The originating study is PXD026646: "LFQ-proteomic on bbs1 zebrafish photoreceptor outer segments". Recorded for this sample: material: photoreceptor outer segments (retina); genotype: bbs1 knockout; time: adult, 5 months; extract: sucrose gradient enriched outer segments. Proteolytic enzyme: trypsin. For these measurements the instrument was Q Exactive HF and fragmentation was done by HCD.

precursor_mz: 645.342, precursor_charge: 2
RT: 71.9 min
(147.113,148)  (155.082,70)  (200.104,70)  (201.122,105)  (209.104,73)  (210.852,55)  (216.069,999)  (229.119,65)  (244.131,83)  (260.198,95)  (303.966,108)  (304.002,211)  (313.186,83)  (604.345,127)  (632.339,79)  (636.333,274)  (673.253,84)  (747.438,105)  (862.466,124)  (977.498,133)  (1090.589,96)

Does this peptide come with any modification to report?
Yes, report oxidation on M6.

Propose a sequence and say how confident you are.
QALDDM(ox)LNILK [secure, 99%]

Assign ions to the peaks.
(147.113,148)[y(1)]  (155.082,70)[unknown]  (200.104,70)[b(2)]  (201.122,105)[unknown]  (209.104,73)[unknown]  (210.852,55)[unknown]  (216.069,999)[unknown]  (229.119,65)[unknown]  (244.131,83)[unknown]  (260.198,95)[y(2)]  (303.966,108)[unknown]  (304.002,211)[unknown]  (313.186,83)[b(3)]  (604.345,127)[unknown]  (632.339,79)[unknown]  (636.333,274)[precursor-H2O^2]  (673.253,84)[b(6)-NH3]  (747.438,105)[y(6)]  (862.466,124)[y(7)]  (977.498,133)[y(8)]  (1090.589,96)[y(9)]

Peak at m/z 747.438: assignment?
That's y(6) at m/z 747.438, in other words the last 6 residues (MLNILK), charge 1+.

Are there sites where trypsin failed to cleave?
Zero missed sites.

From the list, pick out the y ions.
y1, y2, y6, y7, y8 and y9.